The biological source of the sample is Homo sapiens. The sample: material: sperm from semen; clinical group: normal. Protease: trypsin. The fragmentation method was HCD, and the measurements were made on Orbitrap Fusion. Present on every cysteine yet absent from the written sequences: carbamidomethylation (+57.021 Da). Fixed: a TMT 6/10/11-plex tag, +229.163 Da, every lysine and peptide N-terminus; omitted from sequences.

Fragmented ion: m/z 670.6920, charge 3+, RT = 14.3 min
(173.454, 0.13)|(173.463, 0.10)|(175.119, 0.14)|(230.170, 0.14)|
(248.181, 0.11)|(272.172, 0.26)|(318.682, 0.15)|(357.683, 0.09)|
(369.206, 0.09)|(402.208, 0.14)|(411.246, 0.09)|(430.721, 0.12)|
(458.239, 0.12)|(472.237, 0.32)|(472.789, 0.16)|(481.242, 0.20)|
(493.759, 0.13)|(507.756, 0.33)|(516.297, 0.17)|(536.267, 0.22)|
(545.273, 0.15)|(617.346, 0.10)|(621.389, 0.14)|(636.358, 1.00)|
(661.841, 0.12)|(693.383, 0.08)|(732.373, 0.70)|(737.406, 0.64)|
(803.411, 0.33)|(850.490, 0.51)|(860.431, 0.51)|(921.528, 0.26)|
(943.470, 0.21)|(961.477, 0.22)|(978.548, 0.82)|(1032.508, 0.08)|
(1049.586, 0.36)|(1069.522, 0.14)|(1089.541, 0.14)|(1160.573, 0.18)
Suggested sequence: QASTDAGTAGALTPQHVR, 99%
Formula: C81[13C]4H141N26[15N]O29
Calculated monoisotopic mass: 2009.0493 Da
Backbone bonds with an ion: 13 of 17
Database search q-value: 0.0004
Order taken from the database: Q1-S3, P14-Q15, H16-V17
Peaks accounted for: y1 = 175.12, y3 = 411.25, y5 = 636.36, y5++ = 318.68, y6 = 737.41, y6++ = 369.21, y7 = 850.49, y8 = 921.53, y9 = 978.55, y10 = 1049.59, b3 = 516.30, b4 = 617.35, b5 = 732.37, b6 = 803.41, b7 = 860.43, b8 = 961.48, b9 = 1032.51, b10 = 1089.54, b11 = 1160.57, b8-H2O = 943.47, whole tag = 230.17